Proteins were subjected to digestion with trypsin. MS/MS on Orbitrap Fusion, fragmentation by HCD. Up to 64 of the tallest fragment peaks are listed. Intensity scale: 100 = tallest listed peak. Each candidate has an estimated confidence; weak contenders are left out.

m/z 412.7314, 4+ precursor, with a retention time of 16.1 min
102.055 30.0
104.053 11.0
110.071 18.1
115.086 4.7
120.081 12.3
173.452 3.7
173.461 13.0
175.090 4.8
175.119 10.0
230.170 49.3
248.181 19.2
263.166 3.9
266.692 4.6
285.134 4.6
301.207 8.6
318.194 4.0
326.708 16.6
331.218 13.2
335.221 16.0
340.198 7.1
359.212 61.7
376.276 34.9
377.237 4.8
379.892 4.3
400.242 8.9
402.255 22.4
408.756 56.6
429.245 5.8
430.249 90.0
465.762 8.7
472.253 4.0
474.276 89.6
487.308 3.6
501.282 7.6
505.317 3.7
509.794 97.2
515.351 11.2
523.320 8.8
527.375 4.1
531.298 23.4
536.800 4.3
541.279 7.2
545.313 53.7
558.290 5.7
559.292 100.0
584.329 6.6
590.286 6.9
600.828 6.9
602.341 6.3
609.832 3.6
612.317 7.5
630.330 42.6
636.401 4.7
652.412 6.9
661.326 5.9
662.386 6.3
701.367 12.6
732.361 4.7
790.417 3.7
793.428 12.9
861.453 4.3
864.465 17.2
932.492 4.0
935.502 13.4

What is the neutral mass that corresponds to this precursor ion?
1646.896 Da = 4 × (m/z − 1.00728).

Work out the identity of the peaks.
b3+ 559.292, y6++ 509.794, b2+ 430.249, y5++ 474.276, b1+ 359.212, y4++ 408.756, y7++ 545.313, whole tag 230.170, b4+ 630.330, y1+ 376.276, imm(E) 102.055, a3+ 531.298, a2+ 402.255, imm(H) 110.071, y3-NH3++ 326.708, y3++ 335.221, a1+ 331.218, b5+ 701.367, imm(F) 120.081, y2-NH3+ 515.351, imm(M) 104.053, y4-NH3++ 400.242, y5-NH3++ 465.762, y6-NH3++ 501.282, b4-H2O+ 612.317, b3-H2O+ 541.279, y6+++ 340.198, y3-NH3+ 652.412, y8-H2O++ 600.828, internal FH 285.134, y2++ 266.692, y7-NH3++ 536.800, y8++ 609.832

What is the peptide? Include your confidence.
(+229.16)-EAEAAMFHRK(+229.16)
Estimated probability: 0.99

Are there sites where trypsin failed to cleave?
No cut occurred after R9, so the count is 1.

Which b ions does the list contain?
b1, b2, b3, b4 and b5.